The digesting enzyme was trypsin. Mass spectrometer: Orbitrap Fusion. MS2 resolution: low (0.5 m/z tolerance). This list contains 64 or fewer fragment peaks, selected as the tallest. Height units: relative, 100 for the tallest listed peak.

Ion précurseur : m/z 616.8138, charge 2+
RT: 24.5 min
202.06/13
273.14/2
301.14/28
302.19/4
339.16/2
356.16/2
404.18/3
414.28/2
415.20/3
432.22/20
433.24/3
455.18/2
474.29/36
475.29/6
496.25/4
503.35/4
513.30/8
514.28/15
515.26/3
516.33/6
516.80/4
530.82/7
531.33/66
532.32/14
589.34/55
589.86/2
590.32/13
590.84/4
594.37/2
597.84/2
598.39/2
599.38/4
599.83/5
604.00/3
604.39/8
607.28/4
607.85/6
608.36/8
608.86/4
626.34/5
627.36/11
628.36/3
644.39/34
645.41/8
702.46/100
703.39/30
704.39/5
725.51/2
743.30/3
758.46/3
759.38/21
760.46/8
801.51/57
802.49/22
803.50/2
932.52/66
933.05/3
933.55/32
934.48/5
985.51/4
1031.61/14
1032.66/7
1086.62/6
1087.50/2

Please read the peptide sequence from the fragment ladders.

The precursor's neutral mass is 1231.613 Da, given m/z 616.8138 and charge 2+.

Starting from water plus a proton (19.018), the y series reads from the C-terminus:
y? 474.29: +455.27 = a stretch of undetermined residues
y? 589.34: +115.05 = D
y? 702.46: +113.12 = L/I
y? 801.51: +99.05 = V
y? 932.52: +131.01 = M
y? 1031.61: +99.09 = V
Difference between MH+ and the last y ion: 201.01 = a gap consistent with N + S

Here is the b series, read from the N-terminus and starting from a proton (1.007):
b2 202.06: +201.05 = a gap consistent with N + S
b3 301.14: +99.08 = V
b4 432.22: +131.08 = M
b5 531.33: +99.11 = V
b6 644.39: +113.06 = L/I
b7 759.38: +114.99 = D
b9 985.51: +226.13 = a gap consistent with E + P, or L/I + L/I
b10 1086.62: +101.11 = T
What is left from the last b ion to MH+ less water: 127.99 = K/Q

Partial sequence: (201.05 Da)VMVLD(226.13 Da)T(K/Q). Mass does not tell L from I, so L stands for either.

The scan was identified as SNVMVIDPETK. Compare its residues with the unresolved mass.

SN accounts for the 201.05 gap (calc. 201.075).
PE accounts for the 226.13 gap (calc. 226.095).
Calculated mass 1231.612 Da; observed 1231.613 Da.

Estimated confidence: confident, 99%
Peak identities:
202.06 b2
273.14 a3
301.14 b3
404.18 a4
414.28 b4-18
415.20 b4-17
432.22 b4
433.24 b4+i
474.29 y4
475.29 y4+i
503.35 a5
513.30 b5-18
514.28 b5-17
515.26 b5-17+i
516.33 y9(2+)
531.33 b5
532.32 b5+i
589.34 y5
607.85 precursor-18(2+)
626.34 b6-18
627.36 b6-17
628.36 b6-17+i
644.39 b6
645.41 b6+i
702.46 y6
703.39 y6+i
759.38 b7
760.46 b7+i
801.51 y7
802.49 y7+i
932.52 y8
985.51 b9
1031.61 y9
1032.66 y9+i
1086.62 b10
1087.50 b10+i